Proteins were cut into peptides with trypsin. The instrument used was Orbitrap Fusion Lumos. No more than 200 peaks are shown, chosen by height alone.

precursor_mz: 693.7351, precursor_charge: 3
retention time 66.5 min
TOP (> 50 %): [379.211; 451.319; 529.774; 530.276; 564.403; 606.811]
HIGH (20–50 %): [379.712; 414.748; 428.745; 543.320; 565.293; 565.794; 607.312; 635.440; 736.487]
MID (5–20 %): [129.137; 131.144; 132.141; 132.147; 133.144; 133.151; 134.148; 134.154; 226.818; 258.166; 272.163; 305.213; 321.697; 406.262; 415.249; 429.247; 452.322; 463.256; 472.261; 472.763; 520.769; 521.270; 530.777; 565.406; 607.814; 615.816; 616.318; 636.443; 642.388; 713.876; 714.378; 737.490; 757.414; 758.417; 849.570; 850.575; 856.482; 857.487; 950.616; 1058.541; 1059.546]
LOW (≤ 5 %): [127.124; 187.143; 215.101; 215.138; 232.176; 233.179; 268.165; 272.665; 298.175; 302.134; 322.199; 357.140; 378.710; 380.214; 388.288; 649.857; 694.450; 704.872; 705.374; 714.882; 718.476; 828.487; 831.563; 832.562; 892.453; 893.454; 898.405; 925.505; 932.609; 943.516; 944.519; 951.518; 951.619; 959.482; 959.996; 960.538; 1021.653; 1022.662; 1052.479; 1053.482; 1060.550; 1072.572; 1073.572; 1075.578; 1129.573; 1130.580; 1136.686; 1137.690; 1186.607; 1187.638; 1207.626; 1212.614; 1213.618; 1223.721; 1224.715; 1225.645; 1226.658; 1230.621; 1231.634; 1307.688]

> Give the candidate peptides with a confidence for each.
[+304.2071]-THVDVSDATLTALK[+304.2071] (prob. 0.99)

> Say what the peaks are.
reporter ion at 127.124; reporter ion at 129.137; reporter ion at 131.144; reporter ion at 132.141; reporter ion at 132.147; reporter ion at 133.144; reporter ion at 133.151; reporter ion at 134.148; reporter ion at 134.154; int. TL-CO at 187.143; int. VD at 215.101; int. TL at 215.138; b2++ at 272.163; b2++ 13C at 272.665; int. DVS at 302.134; cleaved tag at 305.213; b3++ at 321.697; b3++ 13C at 322.199; b4++ at 379.211; b4++ 13C at 379.712; b4++ 13C2 at 380.214; b1 at 406.262; b5++ at 428.745; b5++ 13C at 429.247; y1 at 451.319; y1 13C at 452.322; b6-H2O++ at 463.256; b6++ at 472.261; b6++ 13C at 472.763; b7-H2O++ at 520.769; b7-H2O++ 13C at 521.270; b7++ at 529.774; b7++ 13C at 530.276; b7++ 13C2 at 530.777; b2 at 543.320; y2 at 564.403; b8++ at 565.293; y2 13C at 565.406; b8++ 13C at 565.794; b9-H2O++ at 606.811; b9-H2O++ 13C at 607.312; b9-H2O++ 13C2 at 607.814; b9++ at 615.816; b9++ 13C at 616.318; y3 at 635.440; y3 13C at 636.443; b3 at 642.388; b11-H2O++ at 713.876; b11-H2O++ 13C at 714.378; b11-H2O++ 13C2 at 714.882; y4-H2O at 718.476; y4 at 736.487; y4 13C at 737.490; b4 at 757.414; b4 13C at 758.417; a5 at 828.487; y5-H2O at 831.563; y5-H2O 13C at 832.562; y5 at 849.570; y5 13C at 850.575; b5 at 856.482; b5 13C at 857.487; b6-H2O at 925.505; y6-H2O at 932.609; b6 at 943.516; b6 13C at 944.519; y6 at 950.616; y6 13C at 951.619; y7 at 1021.653; y7 13C at 1022.662; b7 at 1058.541; b7 13C at 1059.546; b7 13C2 at 1060.550; b8 at 1129.573; b8 13C at 1130.580; y8 at 1136.686; y8 13C at 1137.690; b9-H2O at 1212.614; b9-H2O 13C at 1213.618; y9 at 1223.721; y9 13C at 1224.715; b9 at 1230.621; b9 13C at 1231.634

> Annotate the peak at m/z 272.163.
At m/z 272.163 the ion is b2++, which denotes the first 2 residues (TH), charge 2+.

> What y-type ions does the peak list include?
y1, y2, y3, y4, y5, y6, y7, y8 and y9.

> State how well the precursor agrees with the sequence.
Since the calculated m/z is 693.7362, the error works out to -1.6 ppm.